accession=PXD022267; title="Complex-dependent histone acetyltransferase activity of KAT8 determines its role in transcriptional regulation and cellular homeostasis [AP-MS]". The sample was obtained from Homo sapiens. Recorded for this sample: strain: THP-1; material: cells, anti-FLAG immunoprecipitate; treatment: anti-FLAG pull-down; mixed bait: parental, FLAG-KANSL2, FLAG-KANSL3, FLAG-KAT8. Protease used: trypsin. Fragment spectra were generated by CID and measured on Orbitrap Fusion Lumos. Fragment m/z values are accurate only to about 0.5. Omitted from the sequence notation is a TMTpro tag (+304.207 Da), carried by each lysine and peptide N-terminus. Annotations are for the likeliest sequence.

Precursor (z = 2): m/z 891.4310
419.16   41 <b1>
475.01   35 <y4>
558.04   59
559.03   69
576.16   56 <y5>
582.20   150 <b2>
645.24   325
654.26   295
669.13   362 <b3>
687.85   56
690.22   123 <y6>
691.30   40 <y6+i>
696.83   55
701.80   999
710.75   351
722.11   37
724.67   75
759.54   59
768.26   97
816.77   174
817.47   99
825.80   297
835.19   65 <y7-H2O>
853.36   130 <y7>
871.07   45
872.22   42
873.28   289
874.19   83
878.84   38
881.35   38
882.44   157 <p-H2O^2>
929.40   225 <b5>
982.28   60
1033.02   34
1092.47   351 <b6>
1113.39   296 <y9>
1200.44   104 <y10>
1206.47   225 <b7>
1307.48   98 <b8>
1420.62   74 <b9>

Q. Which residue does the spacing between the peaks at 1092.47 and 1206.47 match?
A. The spacing comes out at 114.00. That corresponds to asparagine (N), residue mass 114.04.

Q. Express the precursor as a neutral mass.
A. 1780.847 Da, i.e. (m/z − 1.00728) × 2.

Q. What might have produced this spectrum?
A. {"NYSPYYNTIDDL": "99%"}

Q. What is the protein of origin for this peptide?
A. Keratin, type I cytoskeletal 9 (KRT9, P35527), residues 200 to 211.